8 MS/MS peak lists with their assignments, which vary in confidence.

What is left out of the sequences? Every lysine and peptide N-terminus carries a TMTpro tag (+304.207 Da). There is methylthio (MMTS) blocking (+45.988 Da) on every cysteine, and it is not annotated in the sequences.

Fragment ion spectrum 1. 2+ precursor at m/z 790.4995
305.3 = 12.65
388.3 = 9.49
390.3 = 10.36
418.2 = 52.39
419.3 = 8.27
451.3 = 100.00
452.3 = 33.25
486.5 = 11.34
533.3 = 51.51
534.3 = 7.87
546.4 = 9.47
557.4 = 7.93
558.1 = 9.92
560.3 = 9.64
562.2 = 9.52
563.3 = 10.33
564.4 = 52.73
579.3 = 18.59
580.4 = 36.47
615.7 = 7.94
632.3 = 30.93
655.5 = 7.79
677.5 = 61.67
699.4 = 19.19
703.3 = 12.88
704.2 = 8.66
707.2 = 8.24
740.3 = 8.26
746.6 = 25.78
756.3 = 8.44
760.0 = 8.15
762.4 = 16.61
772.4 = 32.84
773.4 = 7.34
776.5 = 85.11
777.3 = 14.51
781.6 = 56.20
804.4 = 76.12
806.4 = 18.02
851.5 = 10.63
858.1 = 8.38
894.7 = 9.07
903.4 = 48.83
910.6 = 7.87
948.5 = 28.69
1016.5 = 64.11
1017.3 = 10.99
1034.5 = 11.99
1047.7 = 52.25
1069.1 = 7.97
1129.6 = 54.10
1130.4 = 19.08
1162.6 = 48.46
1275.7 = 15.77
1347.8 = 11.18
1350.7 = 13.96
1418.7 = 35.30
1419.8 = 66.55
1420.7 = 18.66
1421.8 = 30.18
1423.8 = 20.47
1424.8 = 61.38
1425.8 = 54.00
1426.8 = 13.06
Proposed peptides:
  IDVGDVILK | 0.99
Elemental formula: C60[13C]14H128N12[15N]4O20
Matched intensity: 56%
Ions assigned:
| m/z | ion |
|---|---|
| 451.3 | y1 |
| 564.4 | y2 |
| 677.5 | y3 |
| 776.5 | y4 |
| 948.5 | y6 |
| 1047.7 | y7 |
| 1162.6 | y8 |
| 418.2 | b1 |
| 533.3 | b2 |
| 632.3 | b3 |
| 804.4 | b5 |
| 903.4 | b6 |
| 1016.5 | b7 |
| 1129.6 | b8 |
| 546.4 | y2-H2O |
| 390.3 | a1 |
| 781.6 | precursor-H2O 2+ |
| 419.3 | b1 13C |
| 452.3 | y1 13C |
| 534.3 | b2 13C |
| 1017.3 | b7 13C |

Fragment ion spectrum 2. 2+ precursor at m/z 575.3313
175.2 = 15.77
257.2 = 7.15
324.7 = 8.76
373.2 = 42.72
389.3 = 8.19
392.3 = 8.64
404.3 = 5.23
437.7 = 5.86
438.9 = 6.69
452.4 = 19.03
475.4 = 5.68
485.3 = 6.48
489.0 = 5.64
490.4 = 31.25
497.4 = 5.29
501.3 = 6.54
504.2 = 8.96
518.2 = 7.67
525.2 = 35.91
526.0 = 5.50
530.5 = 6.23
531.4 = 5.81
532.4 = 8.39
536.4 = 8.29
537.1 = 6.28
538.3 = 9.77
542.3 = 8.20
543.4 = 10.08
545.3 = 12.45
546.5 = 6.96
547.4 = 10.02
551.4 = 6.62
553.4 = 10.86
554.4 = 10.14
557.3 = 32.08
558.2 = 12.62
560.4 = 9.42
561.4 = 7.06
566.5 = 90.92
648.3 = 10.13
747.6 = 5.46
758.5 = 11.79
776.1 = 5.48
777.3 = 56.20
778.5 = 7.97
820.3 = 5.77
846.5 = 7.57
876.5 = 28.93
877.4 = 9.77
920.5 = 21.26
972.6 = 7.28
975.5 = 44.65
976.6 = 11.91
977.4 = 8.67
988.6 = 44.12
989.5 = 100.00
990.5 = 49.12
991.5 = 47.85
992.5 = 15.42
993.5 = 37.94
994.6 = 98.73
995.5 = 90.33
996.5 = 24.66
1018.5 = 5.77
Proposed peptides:
  ANGLSVER | 0.55
  AQRSEVR | 0.10
Another sequence also explains some of the peaks.
Ions assigned for the first candidate:
| m/z | ion |
|---|---|
| 175.2 | y1 |
| 547.4 | b3 |
| 747.6 | b5 |
| 846.5 | b6 |
| 975.5 | b7 |
| 530.5 | b3-NH3 |
| 490.4 | y4 or b2 |
| 566.5 | precursor-H2O 2+ |
| 976.6 | b7 13C |

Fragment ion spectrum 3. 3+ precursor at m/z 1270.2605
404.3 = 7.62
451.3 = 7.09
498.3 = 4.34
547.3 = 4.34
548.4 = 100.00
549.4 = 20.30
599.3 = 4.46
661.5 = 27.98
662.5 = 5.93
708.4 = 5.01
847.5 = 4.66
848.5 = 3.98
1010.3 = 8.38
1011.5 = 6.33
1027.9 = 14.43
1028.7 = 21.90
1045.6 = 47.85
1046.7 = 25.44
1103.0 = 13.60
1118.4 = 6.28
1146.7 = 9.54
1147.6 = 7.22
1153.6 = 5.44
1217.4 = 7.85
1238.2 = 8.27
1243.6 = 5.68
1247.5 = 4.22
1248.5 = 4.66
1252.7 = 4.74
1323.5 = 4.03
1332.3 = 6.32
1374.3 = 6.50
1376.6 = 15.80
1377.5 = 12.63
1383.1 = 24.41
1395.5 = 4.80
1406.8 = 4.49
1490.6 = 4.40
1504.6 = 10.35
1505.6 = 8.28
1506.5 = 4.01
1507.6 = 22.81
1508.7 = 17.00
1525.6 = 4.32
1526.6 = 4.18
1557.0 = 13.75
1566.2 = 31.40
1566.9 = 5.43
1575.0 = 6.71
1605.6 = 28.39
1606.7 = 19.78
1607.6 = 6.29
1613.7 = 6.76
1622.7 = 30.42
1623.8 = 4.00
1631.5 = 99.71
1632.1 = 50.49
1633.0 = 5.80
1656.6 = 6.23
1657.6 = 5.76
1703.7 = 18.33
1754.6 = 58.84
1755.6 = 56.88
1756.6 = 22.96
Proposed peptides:
  VPDDEEEEEQTCPSTFSEEMTPTSVIPK | 0.99
Elemental formula: C149[13C]14H256N32[15N]4O61S3
Matched intensity: 65%
Ions assigned:
| m/z | ion |
|---|---|
| 451.3 | y1 |
| 548.4 | y2 |
| 661.5 | y3 |
| 847.5 | y5 |
| 1045.6 | y7 |
| 1146.7 | y8 |
| 1406.8 | y10 |
| 1622.7 | y12 |
| 1027.9 | y16 2+ |
| 1103.0 | y17 2+ |
| 1703.7 | y27 2+ |
| 404.3 | b1 |
| 1118.4 | b7 |
| 1247.5 | b8 |
| 1376.6 | b9 |
| 1504.6 | b10 |
| 1605.6 | b11 |
| 1754.6 | b12 |
| 1525.6 | b24 2+ |
| 1631.5 | b26 2+ |
| 549.4 | y2 13C |
| 662.5 | y3 13C |
| 1046.7 | y7 13C |
| 1147.6 | y8 13C |
| 1377.5 | b9 13C |
| 1505.6 | b10 13C |
| 1606.7 | b11 13C |
| 1623.8 | y12 13C |
| 1755.6 | b12 13C |

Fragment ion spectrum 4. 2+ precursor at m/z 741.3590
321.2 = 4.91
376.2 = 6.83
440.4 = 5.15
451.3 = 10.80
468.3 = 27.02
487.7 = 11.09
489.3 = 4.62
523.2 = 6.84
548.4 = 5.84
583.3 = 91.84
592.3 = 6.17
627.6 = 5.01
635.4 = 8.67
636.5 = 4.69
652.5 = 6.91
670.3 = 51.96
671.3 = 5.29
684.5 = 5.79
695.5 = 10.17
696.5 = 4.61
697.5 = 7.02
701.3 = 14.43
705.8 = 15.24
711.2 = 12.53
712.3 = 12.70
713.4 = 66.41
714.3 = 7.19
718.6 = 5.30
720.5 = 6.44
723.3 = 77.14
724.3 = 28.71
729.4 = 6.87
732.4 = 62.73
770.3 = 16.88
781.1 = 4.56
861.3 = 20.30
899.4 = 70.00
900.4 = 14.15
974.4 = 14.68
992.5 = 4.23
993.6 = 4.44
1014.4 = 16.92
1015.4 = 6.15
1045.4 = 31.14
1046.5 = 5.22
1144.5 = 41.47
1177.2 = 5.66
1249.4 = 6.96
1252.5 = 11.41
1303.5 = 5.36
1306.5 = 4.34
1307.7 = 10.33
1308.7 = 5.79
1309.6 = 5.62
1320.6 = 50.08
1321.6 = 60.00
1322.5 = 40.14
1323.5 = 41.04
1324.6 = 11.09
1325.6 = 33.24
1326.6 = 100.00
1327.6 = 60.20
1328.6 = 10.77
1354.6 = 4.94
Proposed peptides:
  YDECLAVYR | 0.99
Elemental formula: C59[13C]7H101N13[15N]2O19S2
Matched intensity: 35%
Ions assigned:
| m/z | ion |
|---|---|
| 770.3 | y6 |
| 899.4 | y7 |
| 1014.4 | y8 |
| 468.3 | b1 |
| 583.3 | b2 |
| 712.3 | b3 |
| 861.3 | b4 |
| 974.4 | b5 |
| 1045.4 | b6 |
| 1144.5 | b7 |
| 1307.7 | b8 |
| 321.2 | y2-NH3 |
| 440.4 | a1 |
| 732.4 | precursor-H2O 2+ |
| 900.4 | y7 13C |
| 1015.4 | y8 13C |
| 1046.5 | b6 13C |
| 1308.7 | b8 13C |

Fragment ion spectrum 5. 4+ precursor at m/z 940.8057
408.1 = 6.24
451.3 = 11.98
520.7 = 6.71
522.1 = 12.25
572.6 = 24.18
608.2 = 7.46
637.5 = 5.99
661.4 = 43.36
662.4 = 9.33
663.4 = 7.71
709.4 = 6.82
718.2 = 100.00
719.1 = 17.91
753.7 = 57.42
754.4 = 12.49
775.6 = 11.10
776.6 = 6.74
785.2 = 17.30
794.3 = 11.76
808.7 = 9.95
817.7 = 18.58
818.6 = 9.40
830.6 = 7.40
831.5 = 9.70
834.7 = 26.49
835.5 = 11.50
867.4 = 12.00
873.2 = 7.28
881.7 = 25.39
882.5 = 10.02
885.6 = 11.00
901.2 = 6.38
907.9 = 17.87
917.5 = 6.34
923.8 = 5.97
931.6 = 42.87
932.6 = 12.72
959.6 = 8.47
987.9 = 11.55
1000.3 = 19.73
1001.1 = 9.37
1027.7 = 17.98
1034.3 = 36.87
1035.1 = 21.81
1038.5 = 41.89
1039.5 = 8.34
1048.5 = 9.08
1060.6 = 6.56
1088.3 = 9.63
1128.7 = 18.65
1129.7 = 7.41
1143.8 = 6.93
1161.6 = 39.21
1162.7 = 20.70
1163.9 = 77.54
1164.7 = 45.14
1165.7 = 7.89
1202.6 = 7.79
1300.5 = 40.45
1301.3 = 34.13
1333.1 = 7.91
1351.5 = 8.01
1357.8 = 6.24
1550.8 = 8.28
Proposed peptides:
  IIQTAQTTPVQTVTIVQQAPLGQHQLPIK | 0.99
Elemental formula: C157[13C]14H289N41[15N]4O48
Matched intensity: 51%
Ions assigned:
| m/z | ion |
|---|---|
| 451.3 | y1 |
| 661.4 | y3 |
| 718.2 | y10 2+ |
| 753.7 | y11 2+ |
| 817.7 | y12 2+ |
| 881.7 | y13 2+ |
| 987.9 | y15 2+ |
| 1038.5 | y16 2+ |
| 1202.6 | y19 2+ |
| 1300.5 | y21 2+ |
| 867.4 | y21 3+ |
| 901.2 | y22 3+ |
| 831.5 | b5 |
| 959.6 | b6 |
| 1060.6 | b7 |
| 1161.6 | b8 |
| 1357.8 | b10 |
| 1000.3 | b16 2+ |
| 1163.9 | b19 2+ |
| 1550.8 | b26 2+ |
| 1143.8 | b8-H2O |
| 662.4 | y3 13C |
| 1162.7 | b8 13C |

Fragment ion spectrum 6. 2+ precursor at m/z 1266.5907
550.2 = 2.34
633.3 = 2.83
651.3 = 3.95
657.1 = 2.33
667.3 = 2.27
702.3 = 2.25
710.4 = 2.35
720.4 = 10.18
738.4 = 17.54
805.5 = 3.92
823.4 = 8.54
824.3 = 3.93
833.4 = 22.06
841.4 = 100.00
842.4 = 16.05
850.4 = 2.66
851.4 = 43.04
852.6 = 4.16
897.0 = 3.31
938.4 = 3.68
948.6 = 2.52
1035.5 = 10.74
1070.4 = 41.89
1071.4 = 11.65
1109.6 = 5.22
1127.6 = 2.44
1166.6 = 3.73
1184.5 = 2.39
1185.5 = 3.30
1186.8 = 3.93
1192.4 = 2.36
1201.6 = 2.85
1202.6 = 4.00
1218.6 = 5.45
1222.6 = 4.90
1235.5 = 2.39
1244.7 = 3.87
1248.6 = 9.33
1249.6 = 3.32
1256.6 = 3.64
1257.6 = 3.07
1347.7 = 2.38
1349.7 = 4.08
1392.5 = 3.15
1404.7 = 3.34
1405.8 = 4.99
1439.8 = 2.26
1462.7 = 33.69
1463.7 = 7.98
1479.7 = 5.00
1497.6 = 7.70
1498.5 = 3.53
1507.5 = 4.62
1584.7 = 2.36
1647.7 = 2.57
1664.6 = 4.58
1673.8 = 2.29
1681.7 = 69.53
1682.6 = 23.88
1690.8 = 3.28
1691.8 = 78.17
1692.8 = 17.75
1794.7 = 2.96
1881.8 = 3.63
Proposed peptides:
  GSTTSIPSPQSDGGDPNQPDDR | 0.90
Elemental formula: C96[13C]7H163N29[15N]2O43
Matched intensity: 83%
Ions assigned:
| m/z | ion |
|---|---|
| 841.4 | y7 |
| 1070.4 | y10 |
| 1185.5 | y11 |
| 1497.6 | y14 |
| 1584.7 | y15 |
| 1681.7 | y16 |
| 1881.8 | y18 |
| 550.2 | b3 |
| 651.3 | b4 |
| 738.4 | b5 |
| 851.4 | b6 |
| 948.6 | b7 |
| 1035.5 | b8 |
| 1347.7 | b11 |
| 1462.7 | b12 |
| 1691.8 | b15 |
| 938.4 | y8-H2O |
| 1479.7 | y14-H2O |
| 1664.6 | y16-NH3 |
| 633.3 | b4-H2O |
| 720.4 | b5-H2O |
| 833.4 | b6-H2O |
| 1673.8 | b15-H2O |
| 710.4 | a5 |
| 823.4 | a6 |
| 842.4 | y7 13C |
| 852.6 | b6 13C |
| 1071.4 | y10 13C |
| 1463.7 | b12 13C |
| 1498.5 | y14 13C |
| 1682.6 | y16 13C |
| 1692.8 | b15 13C |

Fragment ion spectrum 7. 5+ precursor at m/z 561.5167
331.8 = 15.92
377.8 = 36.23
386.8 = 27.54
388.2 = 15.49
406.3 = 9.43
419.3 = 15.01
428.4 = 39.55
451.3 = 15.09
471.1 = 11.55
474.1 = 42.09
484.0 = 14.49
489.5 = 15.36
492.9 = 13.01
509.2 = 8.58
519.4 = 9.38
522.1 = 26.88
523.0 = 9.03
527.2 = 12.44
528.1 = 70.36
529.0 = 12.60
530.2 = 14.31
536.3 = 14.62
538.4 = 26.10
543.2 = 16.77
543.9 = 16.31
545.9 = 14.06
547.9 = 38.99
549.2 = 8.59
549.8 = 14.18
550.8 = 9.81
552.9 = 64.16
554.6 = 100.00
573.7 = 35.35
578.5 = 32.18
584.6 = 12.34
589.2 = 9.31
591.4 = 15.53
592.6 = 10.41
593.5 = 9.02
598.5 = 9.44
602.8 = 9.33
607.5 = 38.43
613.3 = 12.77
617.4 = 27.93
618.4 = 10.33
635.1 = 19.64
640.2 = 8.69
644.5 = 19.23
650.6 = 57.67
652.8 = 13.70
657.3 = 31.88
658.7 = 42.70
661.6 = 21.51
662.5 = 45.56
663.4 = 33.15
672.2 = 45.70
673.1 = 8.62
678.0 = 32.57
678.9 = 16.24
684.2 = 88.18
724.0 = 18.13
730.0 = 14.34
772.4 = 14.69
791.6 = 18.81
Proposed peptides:
  ALQHTESPSETNKPHSK | 0.99
Elemental formula: C103[13C]21H202N28[15N]6O38
Matched intensity: 21%
Ions assigned:
| m/z | ion |
|---|---|
| 451.3 | y1 |
| 538.4 | y2 |
| 772.4 | y4 |
| 578.5 | y10 3+ |
| 607.5 | y11 3+ |
| 650.6 | y12 3+ |
| 489.5 | b2 |
| 617.4 | b3 |
| 377.8 | b4 2+ |
| 428.4 | b5 2+ |
| 492.9 | b6 2+ |
| 618.4 | b3 13C |

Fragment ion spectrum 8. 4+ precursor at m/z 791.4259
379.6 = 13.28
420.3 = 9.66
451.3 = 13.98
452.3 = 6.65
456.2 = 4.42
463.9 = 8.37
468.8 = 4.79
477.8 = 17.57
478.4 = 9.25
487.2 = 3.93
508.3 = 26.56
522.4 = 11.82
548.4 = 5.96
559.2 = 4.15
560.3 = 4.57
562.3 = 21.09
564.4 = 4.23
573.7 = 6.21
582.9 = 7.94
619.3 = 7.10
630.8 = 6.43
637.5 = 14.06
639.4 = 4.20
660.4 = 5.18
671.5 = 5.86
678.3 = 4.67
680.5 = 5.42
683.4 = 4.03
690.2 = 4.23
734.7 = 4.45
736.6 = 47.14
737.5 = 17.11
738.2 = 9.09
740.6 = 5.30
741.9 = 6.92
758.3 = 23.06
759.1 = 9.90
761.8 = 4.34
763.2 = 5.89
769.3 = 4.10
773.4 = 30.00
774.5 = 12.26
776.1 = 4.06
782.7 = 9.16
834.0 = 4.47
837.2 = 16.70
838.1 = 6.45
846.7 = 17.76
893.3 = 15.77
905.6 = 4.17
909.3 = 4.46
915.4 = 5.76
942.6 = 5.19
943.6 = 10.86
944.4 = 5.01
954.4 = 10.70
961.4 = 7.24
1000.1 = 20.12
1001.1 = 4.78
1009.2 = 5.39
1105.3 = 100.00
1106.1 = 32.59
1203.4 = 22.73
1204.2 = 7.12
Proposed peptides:
  DNHSPVPIITPTDPIDREIEFLPSR | 0.90
Elemental formula: C135[13C]7H225N35[15N]2O44
Matched intensity: 46%
Ions assigned:
| m/z | ion |
|---|---|
| 619.3 | y5 |
| 736.6 | y12 2+ |
| 893.3 | y15 2+ |
| 943.6 | y16 2+ |
| 1105.3 | y19 2+ |
| 1203.4 | y21 2+ |
| 420.3 | b1 |
| 671.5 | b3 |
| 758.3 | b4 |
| 379.6 | b4 2+ |
| 954.4 | b6 |
| 477.8 | b6 2+ |
| 639.4 | b9 2+ |
| 846.7 | b13 2+ |
| 1009.2 | b16 2+ |
| 1000.1 | y17 2+ or b16-H2O 2+ |
| 759.1 | b4 13C |

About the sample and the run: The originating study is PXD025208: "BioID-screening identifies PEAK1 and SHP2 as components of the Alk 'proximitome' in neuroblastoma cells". The sample was obtained from Homo sapiens. Experimental condition: strain: neuroblastoma cell line expressing inducible ALK-BirA*; material: cells; extract: streptavidin pull-down of biotinylated proteins. enzyme=trypsin. Mass spectrometer: Orbitrap Fusion Lumos. Fragmentation method: CID. Fragment masses are of low resolution, good to about 0.5 m/z.